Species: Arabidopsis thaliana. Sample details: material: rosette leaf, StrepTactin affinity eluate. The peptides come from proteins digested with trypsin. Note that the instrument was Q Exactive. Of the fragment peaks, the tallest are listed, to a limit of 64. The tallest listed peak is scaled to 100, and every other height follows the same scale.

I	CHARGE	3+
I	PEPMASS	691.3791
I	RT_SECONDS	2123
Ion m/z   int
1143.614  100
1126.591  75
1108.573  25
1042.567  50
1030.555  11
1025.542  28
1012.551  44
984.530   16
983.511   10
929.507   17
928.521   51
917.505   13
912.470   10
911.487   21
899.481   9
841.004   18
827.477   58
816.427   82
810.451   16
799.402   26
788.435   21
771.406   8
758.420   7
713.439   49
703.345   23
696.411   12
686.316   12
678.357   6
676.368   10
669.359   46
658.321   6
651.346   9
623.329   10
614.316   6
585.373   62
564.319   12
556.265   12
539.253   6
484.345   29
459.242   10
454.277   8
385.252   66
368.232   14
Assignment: IPSGVTNFITNTNQTVPLR
How sure: near certain
Calculated mass: 2071.1062 Da
Precursor error: +4.5 ppm
Explained intensity: 74%
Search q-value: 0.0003
Observed mass: 2071.115 Da
Fragment annotation: 368.232 (y_3-NH3); 385.252 (y_3); 585.373 (y_5); 651.346 (b_7-H2O); 669.359 (b_7); 696.411 (y_6-NH3); 713.439 (y_6); 788.435 (a_8); 799.402 (b_8-NH3); 810.451 (y_7-NH3); 816.427 (b_8); 827.477 (y_7); 928.521 (y_8); 929.507 (b_9); 1012.551 (b_10-H2O); 1025.542 (y_9-NH3); 1030.555 (b_10); 1042.567 (y_9); 1126.591 (b_11-H2O); 1143.614 (y_10)